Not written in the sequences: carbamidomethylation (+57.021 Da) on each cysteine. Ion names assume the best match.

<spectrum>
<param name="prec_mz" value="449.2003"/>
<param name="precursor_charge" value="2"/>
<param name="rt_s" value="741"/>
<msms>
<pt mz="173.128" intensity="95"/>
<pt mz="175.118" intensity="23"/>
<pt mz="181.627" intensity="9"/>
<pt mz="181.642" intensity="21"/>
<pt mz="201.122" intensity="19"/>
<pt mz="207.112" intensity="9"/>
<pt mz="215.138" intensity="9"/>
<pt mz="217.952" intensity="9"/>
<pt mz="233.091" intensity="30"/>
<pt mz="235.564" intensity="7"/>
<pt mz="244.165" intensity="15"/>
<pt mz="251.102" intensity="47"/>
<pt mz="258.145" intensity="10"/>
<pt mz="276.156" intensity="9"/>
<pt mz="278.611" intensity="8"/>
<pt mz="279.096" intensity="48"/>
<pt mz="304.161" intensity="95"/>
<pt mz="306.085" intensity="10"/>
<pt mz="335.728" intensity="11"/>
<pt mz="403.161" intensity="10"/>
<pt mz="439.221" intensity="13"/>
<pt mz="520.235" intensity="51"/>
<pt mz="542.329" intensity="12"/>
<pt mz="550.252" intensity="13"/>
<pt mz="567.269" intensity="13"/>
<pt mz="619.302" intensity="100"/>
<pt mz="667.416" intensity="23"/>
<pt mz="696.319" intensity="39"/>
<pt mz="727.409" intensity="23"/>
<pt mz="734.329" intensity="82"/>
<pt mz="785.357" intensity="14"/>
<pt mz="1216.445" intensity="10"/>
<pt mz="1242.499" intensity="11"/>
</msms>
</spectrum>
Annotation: {"internal-VT-CO": 173.13, "y1": 175.12, "internal-VT": 201.12, "a2": 251.10, "b2": 279.10, "y2": 304.16, "y4": 520.24, "y5": 619.30, "y6": 734.33}
Candidate: YDVTDER (confidence 99%)
Mods: none
Formula: C37H56N10O16
Theoretical neutral mass: 896.3876 Da
Share of listed intensity explained: 62%
Backbone bonds with an ion: 5 of 6
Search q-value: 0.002
Precursor neutral mass: 896.386 Da
Termini: one end was not made by the enzyme
Residues whose order the peaks leave open: T4-D5

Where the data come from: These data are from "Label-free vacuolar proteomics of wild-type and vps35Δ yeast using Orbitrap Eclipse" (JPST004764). Source organism: Saccharomyces cerevisiae. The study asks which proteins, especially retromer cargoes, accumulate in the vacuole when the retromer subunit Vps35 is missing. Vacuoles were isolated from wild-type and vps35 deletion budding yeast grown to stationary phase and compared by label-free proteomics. The sample: strain: BY4741; material: isolated vacuoles; genotype: wild type; time: stationary phase. The digestion used trypsin. Instrument and fragmentation method: Orbitrap Eclipse, HCD.